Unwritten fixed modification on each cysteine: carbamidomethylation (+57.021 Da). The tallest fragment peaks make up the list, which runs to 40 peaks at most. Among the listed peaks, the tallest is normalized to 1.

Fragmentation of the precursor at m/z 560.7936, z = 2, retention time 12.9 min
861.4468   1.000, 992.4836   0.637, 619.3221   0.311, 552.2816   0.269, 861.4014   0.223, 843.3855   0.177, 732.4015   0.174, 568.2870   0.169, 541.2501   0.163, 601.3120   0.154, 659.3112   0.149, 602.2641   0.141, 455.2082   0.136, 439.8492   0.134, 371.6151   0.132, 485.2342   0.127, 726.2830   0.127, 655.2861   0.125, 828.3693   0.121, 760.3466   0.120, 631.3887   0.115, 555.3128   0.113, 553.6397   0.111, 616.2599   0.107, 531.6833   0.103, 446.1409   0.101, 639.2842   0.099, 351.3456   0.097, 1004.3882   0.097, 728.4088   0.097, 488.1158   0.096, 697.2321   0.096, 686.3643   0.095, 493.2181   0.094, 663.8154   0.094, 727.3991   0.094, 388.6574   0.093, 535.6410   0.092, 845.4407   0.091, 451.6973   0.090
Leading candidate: KMELEETIK
Confidence: 99%
Alternatives: -
Modified residues: none; Share of listed intensity explained: 45%; Bond coverage: 5 of 8; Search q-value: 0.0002; Precursor neutral mass: 1119.573 Da; Cleavage: one end was not made by the enzyme
Annotation: 861.45 y7, 992.48 y8, 619.32 y5, 552.28 precursor-NH3 2+, 843.39 b7-H2O, 732.40 y6, 601.31 y5-H2O, 485.23 b4-NH3, 760.35 b6

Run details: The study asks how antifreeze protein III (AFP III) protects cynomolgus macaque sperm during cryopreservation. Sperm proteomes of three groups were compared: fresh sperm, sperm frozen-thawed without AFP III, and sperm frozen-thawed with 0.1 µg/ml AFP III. Conditions of this sample: organism: Macaca fascicularis; material: sperm. The protease used was trypsin. These spectra were measured on timsTOF Pro.